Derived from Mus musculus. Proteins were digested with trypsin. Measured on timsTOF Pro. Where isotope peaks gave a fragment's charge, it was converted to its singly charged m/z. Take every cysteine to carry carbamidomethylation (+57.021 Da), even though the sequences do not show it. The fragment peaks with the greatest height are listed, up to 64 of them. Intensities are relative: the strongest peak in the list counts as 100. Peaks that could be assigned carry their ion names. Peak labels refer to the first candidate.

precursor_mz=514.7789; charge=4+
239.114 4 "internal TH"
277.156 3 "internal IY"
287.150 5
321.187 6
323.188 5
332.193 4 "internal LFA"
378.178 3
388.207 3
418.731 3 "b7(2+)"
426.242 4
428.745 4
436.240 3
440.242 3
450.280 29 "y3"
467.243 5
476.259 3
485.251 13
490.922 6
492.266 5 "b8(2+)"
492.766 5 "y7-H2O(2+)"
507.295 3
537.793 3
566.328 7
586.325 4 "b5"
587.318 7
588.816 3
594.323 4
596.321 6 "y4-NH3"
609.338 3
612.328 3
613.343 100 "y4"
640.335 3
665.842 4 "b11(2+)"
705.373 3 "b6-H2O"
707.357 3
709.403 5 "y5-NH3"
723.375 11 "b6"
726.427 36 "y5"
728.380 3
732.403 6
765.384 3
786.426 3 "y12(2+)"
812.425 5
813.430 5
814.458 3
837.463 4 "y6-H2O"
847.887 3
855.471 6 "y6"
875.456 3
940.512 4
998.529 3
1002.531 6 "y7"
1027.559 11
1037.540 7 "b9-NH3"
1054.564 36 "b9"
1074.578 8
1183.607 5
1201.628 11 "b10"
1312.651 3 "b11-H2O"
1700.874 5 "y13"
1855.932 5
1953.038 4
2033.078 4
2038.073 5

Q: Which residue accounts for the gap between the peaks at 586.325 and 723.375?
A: That is a gap of 137.050, so it matches histidine (H) (residue mass 137.059).

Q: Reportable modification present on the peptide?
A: Modifications to report: none.

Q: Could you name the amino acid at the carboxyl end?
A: K = lysine.

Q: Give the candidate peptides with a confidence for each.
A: NKIETHLFAFEIYFRK
Confidence in the match: near certain, 99%
Alternative assignments: none close

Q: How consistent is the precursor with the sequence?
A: The calculated value is m/z 514.7808, and the resulting error is -3.7 ppm.

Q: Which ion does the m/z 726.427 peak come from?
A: m/z 726.427 is due to y5, that is, the last 5 residues (IYFRK), charge 1+.

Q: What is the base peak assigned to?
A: The peak at m/z 613.343 is y4: the last 4 residues (YFRK), charge 1+.

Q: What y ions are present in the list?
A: y3, y4, y5, y6, y7, y12 and y13.